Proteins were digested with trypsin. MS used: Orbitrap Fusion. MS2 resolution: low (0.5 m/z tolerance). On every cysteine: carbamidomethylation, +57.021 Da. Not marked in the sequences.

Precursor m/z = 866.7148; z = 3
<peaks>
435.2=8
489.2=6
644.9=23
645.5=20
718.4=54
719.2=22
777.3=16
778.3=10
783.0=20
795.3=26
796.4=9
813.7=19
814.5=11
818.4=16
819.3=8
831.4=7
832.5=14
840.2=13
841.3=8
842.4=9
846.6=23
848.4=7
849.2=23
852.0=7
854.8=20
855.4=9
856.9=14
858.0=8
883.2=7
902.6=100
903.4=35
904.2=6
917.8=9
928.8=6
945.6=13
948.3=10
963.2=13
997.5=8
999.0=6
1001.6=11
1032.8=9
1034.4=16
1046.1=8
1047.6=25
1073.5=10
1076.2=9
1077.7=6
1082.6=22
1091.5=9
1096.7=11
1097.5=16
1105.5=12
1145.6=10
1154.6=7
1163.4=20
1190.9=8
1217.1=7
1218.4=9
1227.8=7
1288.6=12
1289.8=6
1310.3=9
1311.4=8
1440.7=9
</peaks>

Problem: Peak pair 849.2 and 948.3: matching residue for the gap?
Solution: Between the peaks lies a gap of 99.1, matching valine (V), for which the residue mass is 99.1.

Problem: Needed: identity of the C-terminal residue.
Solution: R, arginine.

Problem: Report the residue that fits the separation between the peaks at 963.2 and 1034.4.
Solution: That is a gap of 71.2, so it matches alanine (A) (residue mass 71.0).

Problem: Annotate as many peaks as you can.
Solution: y_3 +MER (435.2), y_7 (849.2), y_8 +V (948.3), y_11 +PDQ (1288.6), y_11(2+) (644.9), y_12(2+) +F (718.4), y_13(2+) +E (783.0), y_14(2+) +A (818.4), y_16(2+) +PA (902.6), y_19(2+) +EGT (1046.1), y_22(2+) +SQE (1218.4), b_7 (795.3), b_9 +PA (963.2), b_10 +A (1034.4), b_11 +E (1163.4), b_12 +F (1310.3), b_18(2+) (997.5), b_19(2+) +A (1032.8), b_20(2+) +V (1082.6), y_7-H2O (831.4), b_7-H2O (777.3), b_20-H2O(2+) (1073.5), b_7 isotope (796.4), b_12 isotope (1311.4)

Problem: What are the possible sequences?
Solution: YSQEEGTPAAEFPDQVDEAVMER
Conf.: secure, 99%

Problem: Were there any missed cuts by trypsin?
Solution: Missed sites: 0.

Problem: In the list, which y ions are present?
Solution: y3, y7, y8, y11, y12, y13, y14, y16, y19 and y22.